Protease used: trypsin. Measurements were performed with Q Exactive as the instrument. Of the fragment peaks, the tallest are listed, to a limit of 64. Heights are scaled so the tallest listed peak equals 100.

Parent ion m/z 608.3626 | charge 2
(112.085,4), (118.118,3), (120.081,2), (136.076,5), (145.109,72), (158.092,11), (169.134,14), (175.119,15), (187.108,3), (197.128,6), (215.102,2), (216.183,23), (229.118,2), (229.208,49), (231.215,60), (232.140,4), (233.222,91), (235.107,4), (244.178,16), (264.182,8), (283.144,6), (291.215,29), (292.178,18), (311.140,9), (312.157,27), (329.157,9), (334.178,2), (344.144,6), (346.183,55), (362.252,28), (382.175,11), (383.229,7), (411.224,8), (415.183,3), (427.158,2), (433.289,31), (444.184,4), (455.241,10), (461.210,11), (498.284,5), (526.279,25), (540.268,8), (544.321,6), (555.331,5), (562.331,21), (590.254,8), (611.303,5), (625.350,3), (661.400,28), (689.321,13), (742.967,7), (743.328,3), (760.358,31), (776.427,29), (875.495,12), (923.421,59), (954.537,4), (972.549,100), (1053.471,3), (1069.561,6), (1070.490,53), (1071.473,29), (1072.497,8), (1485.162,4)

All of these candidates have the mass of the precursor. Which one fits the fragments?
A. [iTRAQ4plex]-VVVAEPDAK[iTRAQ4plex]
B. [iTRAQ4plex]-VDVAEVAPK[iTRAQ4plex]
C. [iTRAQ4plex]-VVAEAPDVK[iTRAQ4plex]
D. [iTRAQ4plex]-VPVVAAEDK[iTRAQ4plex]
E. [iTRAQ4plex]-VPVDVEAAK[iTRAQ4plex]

The answer is E, [iTRAQ4plex]-VPVDVEAAK[iTRAQ4plex]. The b and y ions that match come to 4 for A, 3 for B, 3 for C, 5 for D and 10 for E.

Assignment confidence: 0.99
Interpreted peaks: tag ion (145.109); a1 (216.183); b1 (244.178); y1 (291.215); int(PVD) (312.157); int(DVE) (344.144); y2 (362.252); int(PVDV) (411.224); int(DVEA) (415.183); y3 (433.289); int(PVDVE) (540.268); y4-H2O (544.321); b4 (555.331); y4 (562.331); int(PVDVEA) (611.303); y5 (661.400); y6 (776.427); y7 (875.495); y8-H2O (954.537); y8 (972.549)